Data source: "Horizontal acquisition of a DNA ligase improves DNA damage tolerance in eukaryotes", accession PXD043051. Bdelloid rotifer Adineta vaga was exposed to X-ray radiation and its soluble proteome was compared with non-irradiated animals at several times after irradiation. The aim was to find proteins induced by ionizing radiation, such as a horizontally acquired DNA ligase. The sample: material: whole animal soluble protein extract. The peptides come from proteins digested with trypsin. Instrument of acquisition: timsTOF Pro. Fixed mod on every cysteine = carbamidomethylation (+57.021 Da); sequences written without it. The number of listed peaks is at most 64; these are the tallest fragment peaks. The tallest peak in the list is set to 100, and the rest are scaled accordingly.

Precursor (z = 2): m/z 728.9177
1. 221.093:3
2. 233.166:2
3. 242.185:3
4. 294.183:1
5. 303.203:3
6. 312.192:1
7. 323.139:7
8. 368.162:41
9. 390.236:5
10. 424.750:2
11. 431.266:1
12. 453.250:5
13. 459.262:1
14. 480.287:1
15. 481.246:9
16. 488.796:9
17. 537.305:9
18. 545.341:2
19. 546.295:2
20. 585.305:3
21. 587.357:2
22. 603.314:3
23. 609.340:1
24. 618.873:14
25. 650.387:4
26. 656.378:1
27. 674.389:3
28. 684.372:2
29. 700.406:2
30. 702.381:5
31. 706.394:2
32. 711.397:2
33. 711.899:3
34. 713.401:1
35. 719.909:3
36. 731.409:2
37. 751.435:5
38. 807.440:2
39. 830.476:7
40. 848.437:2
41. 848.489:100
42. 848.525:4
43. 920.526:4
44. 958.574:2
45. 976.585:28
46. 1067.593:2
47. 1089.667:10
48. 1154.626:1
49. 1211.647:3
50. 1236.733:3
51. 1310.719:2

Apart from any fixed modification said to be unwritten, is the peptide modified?
Modifications to report: none.

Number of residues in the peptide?
The peptide is 13 residues long.

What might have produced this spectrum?
GYFIKPTIFSGVK
Estimated probability: 0.99
Runners-up: none in contention

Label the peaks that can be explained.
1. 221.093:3 b2
2. 233.166:2 ?
3. 242.185:3 internal IK
4. 294.183:1 internal PTI-H2O
5. 303.203:3 y3
6. 312.192:1 internal PTI
7. 323.139:7 ?
8. 368.162:41 b3
9. 390.236:5 y4
10. 424.750:2 y8^2+
11. 431.266:1 ?
12. 453.250:5 a4
13. 459.262:1 internal PTIF
14. 480.287:1 y9-NH3^2+
15. 481.246:9 b4
16. 488.796:9 y9^2+
17. 537.305:9 y5
18. 545.341:2 y10^2+
19. 546.295:2 internal PTIFS
20. 585.305:3 ?
21. 587.357:2 ?
22. 603.314:3 internal PTIFSG
23. 609.340:1 b5
24. 618.873:14 y11^2+
25. 650.387:4 y6
26. 656.378:1 ?
27. 674.389:3 ?
28. 684.372:2 ?
29. 700.406:2 y12^2+
30. 702.381:5 ?
31. 706.394:2 b6
32. 711.397:2 ?
33. 711.899:3 ?
34. 713.401:1 ?
35. 719.909:3 p-H2O^2+
36. 731.409:2 ?
37. 751.435:5 y7
38. 807.440:2 b7
39. 830.476:7 y8-H2O
40. 848.437:2 ?
41. 848.489:100 y8
42. 848.525:4 ?
43. 920.526:4 b8
44. 958.574:2 y9-H2O
45. 976.585:28 y9
46. 1067.593:2 b9
47. 1089.667:10 y10
48. 1154.626:1 b10
49. 1211.647:3 b11
50. 1236.733:3 y11
51. 1310.719:2 b12

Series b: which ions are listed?
b2, b3, b4, b5, b6, b7, b8, b9, b10, b11 and b12.

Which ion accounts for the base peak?
m/z 848.489, ion y8, the last 8 residues (PTIFSGVK), charge 1+.

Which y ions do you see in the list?
y3, y4, y5, y6, y7, y8, y9, y10, y11 and y12.